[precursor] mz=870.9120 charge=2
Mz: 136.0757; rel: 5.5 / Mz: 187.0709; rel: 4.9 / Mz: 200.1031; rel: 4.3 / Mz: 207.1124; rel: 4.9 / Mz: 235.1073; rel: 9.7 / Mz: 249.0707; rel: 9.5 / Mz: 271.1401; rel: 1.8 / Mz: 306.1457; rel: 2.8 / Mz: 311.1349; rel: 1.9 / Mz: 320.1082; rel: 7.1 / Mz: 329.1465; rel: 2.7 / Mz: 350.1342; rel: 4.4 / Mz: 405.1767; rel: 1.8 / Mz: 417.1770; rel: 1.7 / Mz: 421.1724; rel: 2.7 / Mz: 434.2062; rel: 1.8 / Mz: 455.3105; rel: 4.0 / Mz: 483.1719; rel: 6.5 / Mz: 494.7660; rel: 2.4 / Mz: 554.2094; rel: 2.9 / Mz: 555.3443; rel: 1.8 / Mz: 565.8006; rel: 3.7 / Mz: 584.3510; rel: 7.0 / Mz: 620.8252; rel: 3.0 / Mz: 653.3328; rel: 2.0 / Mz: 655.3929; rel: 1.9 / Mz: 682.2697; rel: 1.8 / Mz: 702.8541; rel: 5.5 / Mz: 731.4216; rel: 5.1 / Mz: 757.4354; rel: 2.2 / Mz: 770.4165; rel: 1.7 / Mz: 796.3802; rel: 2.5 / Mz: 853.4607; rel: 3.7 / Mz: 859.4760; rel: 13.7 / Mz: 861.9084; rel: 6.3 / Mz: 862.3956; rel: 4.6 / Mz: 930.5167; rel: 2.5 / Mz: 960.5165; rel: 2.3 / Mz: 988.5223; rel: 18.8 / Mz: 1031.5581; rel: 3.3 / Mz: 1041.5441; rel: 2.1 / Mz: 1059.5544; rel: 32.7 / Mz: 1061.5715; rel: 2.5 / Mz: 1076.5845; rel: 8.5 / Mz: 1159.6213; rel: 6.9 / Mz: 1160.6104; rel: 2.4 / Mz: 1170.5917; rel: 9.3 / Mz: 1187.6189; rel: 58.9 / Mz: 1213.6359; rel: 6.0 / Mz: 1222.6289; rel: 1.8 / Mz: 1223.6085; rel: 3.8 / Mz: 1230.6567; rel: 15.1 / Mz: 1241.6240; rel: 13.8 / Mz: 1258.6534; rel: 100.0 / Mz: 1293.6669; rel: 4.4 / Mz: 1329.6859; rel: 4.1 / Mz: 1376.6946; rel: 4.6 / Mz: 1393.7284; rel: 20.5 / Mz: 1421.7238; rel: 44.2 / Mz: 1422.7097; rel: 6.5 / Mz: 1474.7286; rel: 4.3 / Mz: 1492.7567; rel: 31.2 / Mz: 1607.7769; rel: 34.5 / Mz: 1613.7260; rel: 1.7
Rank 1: KRAVEFQEAQAYADD
Est. probability: 0.99
Chemical formula: C75H113N21O27; Calculated mass: 1739.8115 Da; Intensity explained: 88%; Bonds covered: 11 of 14; Protein: Ras-related protein Rab-5C (RAB5C, P51148); Position in protein: 141-155; Species: Homo sapiens; Precursor neutral mass: 1739.809 Da; Order taken from the database: K1-V4
Fragment matches: 136.08 is Imm-Y | 187.07 is internal AD | 200.10 is internal AQ | 207.11 is internal AY-28 | 235.11 is internal AY | 249.07 is y2 | 271.14 is internal AQA | 306.15 is internal AYA | 311.13 is internal QEA-18 | 320.11 is y3 | 329.15 is internal QEA | 350.13 is internal YAD | 405.18 is internal EFQ | 421.17 is internal AYAD | 434.21 is internal AQAY | 455.31 is b4 | 483.17 is y4 | 494.77 is b8(2+) | 554.21 is y5 | 584.35 is b5 | 620.83 is b11-18(2+) | 682.27 is y6 | 702.85 is b12-17(2+) | 731.42 is b6 | 859.48 is b7 | 861.91 is precursor-18(2+) | 862.40 is precursor-17(2+) | 988.52 is b8 | 1031.56 is a9 | 1041.54 is b9-18 | 1059.55 is b9 | 1159.62 is a10 | 1170.59 is b10-17 | 1187.62 is b10 | 1230.66 is a11 | 1241.62 is b11-17 | 1258.65 is b11 | 1393.73 is a12 | 1421.72 is b12 | 1474.73 is b13-18 | 1492.76 is b13 | 1607.78 is b14

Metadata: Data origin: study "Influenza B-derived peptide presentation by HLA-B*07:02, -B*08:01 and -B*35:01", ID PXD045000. Derived from Homo sapiens. Sample details: strain: C1R.B*07:02; material: B-lymphoblastoid cells; genotype: transfected with HLA-B*07:02; treatment: uninfected; extract: HLA class I peptides immunopurified with W6/32 antibody; fraction: pool 3. There was no protease digestion in this experiment. The data come from Q Exactive.